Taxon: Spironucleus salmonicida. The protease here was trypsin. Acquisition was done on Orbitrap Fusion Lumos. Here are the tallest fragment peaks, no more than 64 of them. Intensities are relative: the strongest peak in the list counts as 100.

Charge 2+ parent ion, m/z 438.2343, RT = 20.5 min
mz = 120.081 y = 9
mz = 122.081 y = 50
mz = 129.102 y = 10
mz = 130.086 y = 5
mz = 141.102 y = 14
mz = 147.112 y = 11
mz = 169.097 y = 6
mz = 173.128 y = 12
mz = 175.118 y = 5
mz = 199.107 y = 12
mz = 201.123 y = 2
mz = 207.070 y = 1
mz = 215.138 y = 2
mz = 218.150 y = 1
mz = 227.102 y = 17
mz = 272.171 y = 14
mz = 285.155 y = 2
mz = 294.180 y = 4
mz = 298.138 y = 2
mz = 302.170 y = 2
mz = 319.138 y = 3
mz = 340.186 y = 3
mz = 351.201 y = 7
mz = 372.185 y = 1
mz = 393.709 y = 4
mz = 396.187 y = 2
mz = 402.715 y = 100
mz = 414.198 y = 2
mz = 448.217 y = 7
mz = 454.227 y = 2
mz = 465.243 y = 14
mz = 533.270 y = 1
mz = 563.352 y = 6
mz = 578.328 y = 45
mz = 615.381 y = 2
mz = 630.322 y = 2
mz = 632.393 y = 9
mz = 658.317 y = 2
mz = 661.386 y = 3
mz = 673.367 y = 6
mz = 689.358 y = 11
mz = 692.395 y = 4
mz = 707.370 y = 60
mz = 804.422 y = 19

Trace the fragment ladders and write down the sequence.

The neutral mass of the precursor (m/z 438.2343, 2+) is 874.454 Da.

With water plus a proton (19.018) as the starting point, the y ladder from the C-terminus reads:
y1 147.112: +128.094 = K
y2 294.180: +147.068 = F
y3 351.201: +57.021 = G
y4 465.243: +114.042 = N
y5 578.328: +113.085 = L/I
y6 707.370: +129.042 = E
y7 804.422: +97.052 = P
From the final y ion to the whole peptide (MH+): 71.04 = A

b ladder as read from the N-terminus, with a proton (1.007) as the base:
b2 169.097: +168.090 = a gap (could be A + P, in either order)
b3 298.138: +129.041 = E

matched_peptide = APEINGFK; calculated_mass = 874.455 Da. Caveat: nothing in these steps tells L from I.

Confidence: firm
Assignments: 120.08 is imm F, 129.10 is y(1)-H2O, 130.09 is y(1)-NH3, 141.10 is a(2), 147.11 is y(1), 169.10 is b(2), 199.11 is internal PE-CO, 227.10 is internal PE, 285.16 is internal ING, 294.18 is y(2), 298.14 is b(3), 319.14 is internal NGF, 340.19 is internal PEI, 351.20 is y(3), 393.71 is y(7)-H2O²⁺, 402.72 is y(7)²⁺, 414.20 is internal EING, 448.22 is y(4)-NH3, 454.23 is internal PEIN, 465.24 is y(4), 578.33 is y(5), 658.32 is internal PEINGF, 689.36 is y(6)-H2O, 707.37 is y(6), 804.42 is y(7)